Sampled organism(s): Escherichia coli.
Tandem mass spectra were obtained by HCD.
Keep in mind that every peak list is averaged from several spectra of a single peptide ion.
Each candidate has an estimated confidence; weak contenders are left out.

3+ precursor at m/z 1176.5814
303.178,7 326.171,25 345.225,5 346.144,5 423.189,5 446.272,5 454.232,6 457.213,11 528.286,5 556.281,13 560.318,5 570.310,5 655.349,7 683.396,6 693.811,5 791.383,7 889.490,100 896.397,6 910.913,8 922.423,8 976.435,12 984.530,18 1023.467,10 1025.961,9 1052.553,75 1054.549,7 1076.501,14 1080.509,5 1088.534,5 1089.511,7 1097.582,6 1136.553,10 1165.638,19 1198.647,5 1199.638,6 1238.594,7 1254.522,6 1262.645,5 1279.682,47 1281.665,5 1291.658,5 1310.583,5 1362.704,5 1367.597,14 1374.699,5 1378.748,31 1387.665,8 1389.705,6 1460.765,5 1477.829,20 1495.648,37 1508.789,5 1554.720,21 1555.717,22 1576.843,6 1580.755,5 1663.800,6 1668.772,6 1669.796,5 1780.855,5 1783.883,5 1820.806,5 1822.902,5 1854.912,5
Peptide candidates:
  GQDDAIMEEHQIQPIDMVVVNLYPFAQTVAR (0.80)
  QDDAIM(+57.02)EEHQIQPIDMVVVNLYPFAQTVAR (0.05)
  another sequence or form (0.15)
Matched peaks (top candidate): int PID (326.171) | y3 (345.225) | int DMV (346.144) | y4 (446.272) | int QPID (454.232) | int PIDM (457.213) | int PIDMV (556.281) | int PIDMVV (655.349) | y8 (889.490) | b16++ (910.913) | b17++ (976.435) | b18++ (1025.961) | y9 (1052.553) | y10 (1165.638) | b22++ (1238.594) | b11 (1254.522) | y11-NH3 (1262.645) | y11 (1279.682) | b12 (1367.597) | y12 (1378.748) | y13 (1477.829) | b13 (1495.648) | b16 (1820.806)